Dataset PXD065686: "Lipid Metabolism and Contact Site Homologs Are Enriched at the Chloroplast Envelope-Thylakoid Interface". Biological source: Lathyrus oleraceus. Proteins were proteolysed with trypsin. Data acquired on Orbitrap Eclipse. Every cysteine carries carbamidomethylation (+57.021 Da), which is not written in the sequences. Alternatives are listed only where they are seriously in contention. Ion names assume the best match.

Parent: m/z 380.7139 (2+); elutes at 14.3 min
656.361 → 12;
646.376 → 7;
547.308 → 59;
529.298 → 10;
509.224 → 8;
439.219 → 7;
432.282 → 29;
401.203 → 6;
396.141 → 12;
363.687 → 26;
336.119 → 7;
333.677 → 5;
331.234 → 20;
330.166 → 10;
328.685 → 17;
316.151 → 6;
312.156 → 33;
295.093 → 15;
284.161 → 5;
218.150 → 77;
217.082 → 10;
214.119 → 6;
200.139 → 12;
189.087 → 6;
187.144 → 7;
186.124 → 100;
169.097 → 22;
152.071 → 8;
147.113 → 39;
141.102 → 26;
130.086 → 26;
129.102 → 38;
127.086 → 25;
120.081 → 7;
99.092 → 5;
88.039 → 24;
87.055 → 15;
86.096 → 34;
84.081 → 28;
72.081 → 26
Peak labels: 147.113 [y1]; 218.150 [y2]; 331.234 [y3]; 432.282 [y4]; 547.308 [y5]; 646.376 [y6]; 214.119 [b2]; 129.102 [y1-H2O]; 130.086 [y1-NH3]; 200.139 [y2-H2O]; 529.298 [y5-H2O]; 87.055 [a1]; 186.124 [a2]; 189.087 [internal-DT-CO]; 217.082 [internal-DT]; 312.156 [internal-DTI-H2O]; 316.151 [internal-VDT]; 330.166 [internal-DTI]; 401.203 [internal-DTIA]; 72.081 [imm. V]; 84.081 [imm. K-NH3]; 86.096 [imm. L/I]; 88.039 [imm. D]
Top hit: NVDTIAK, 99%
Modified residues: none
Calculated monoisotopic mass: 759.4127 Da
Error: +0.8 ppm
Explained intensity: 74%
Bonds covered: 6 of 6
From protein: ATP synthase subunit O, mitochondrial (KIW84_055786, A0A9D5AKD5)
Protein positions: 147-153
Neutral mass: 759.413 Da